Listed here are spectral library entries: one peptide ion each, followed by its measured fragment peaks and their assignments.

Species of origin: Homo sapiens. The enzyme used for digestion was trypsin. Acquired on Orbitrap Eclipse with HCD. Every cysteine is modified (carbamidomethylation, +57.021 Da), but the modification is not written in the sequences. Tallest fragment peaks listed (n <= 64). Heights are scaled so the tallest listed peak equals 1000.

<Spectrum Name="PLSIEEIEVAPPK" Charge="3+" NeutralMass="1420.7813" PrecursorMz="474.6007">
<mass_to_charge>102.054 110.071 120.065 120.080 129.102 130.049 130.086 136.075 141.102 143.117 147.112 169.097 171.112 173.128 175.118 181.583 181.603 183.112 183.149 185.165 187.107 187.143 197.127 199.180 201.123 204.134 211.107 211.143 215.139 226.118 226.154 243.134 244.165 256.166 280.165 282.144 298.176 323.208 339.166 341.218 344.182 372.176 377.229 387.134 391.718 393.249 396.187 411.260 412.255 456.233 457.240 458.224 511.324 540.303 543.260 593.257 640.366 651.333 669.345 687.355 753.452 782.429 810.699 911.468</mass_to_charge>
<y>207 131 96 414 144 59 81 234 109 74 170 66 60 135 134 126 54 167 166 56 89 57 54 61 161 60 72 106 66 56 58 83 320 54 131 68 188 57 132 1000 66 54 76 78 63 73 131 78 361 96 105 96 295 152 60 58 408 68 570 74 60 119 100 163</y>
<label>"E immonium" "" "" "" "y1-H2O" "" "y1-NH3" "" "int AP-CO" "" "y1" "int AP" "y3^2" "int LS-CO" "" "" "" "int LS-H2O" "a2" "" "" "" "" "" "int LS" "" "" "b2" "int IE-CO" "" "y2-H2O" "int IE" "y2" "y5^2" "b3-H2O" "" "b3" "y3-H2O" "" "y3" "" "int IEE" "y7^2" "" "" "b4-H2O" "" "b4" "y4" "" "" "" "y5" "b5" "" "" "y6" "b6-H2O" "b6" "" "y7" "b7" "" "b8"</label>
</Spectrum>
Conf.: secure

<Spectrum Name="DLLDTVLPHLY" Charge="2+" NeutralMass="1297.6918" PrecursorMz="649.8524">
<mass_to_charge>110.071 120.081 129.102 130.086 136.075 143.118 147.113 159.091 166.061 173.128 175.119 181.576 181.596 183.113 187.143 199.181 201.123 205.099 215.140 217.082 223.154 229.118 235.119 240.134 244.094 251.151 258.145 261.161 296.195 298.141 312.156 342.203 348.203 404.233 432.225 457.234 503.261 526.792 529.279 535.805 558.276 559.290 560.306 589.755 632.287 638.364 639.340 640.849 642.363 657.349 686.400 741.436 760.425 770.435 776.431 801.445 842.479 845.439 846.442 847.447 957.505 959.497 1017.560 1070.592</mass_to_charge>
<y>218 315 112 56 142 52 141 143 83 140 66 131 476 95 52 54 1000 57 54 60 56 516 534 72 61 94 61 86 56 80 99 202 143 60 144 89 53 62 581 100 75 59 144 58 67 75 171 100 444 182 67 131 91 150 58 55 147 54 61 132 302 105 89 127</y>
<label>"H immonium" "" "" "" "Y immonium" "" "" "" "" "" "" "" "" "" "" "" "a2" "" "" "int DT" "" "b2" "int PH" "" "" "int HL" "" "" "" "" "" "b3" "int LPH" "" "y3" "b4" "" "y9-H2O^2" "y4" "y9^2" "b5" "" "" "" "" "" "b6-H2O" "precursor-H2O^2" "y5" "b6" "" "y6" "" "b7" "" "" "y7" "" "" "" "y8" "" "" "y9"</label>
</Spectrum>
Conf.: secure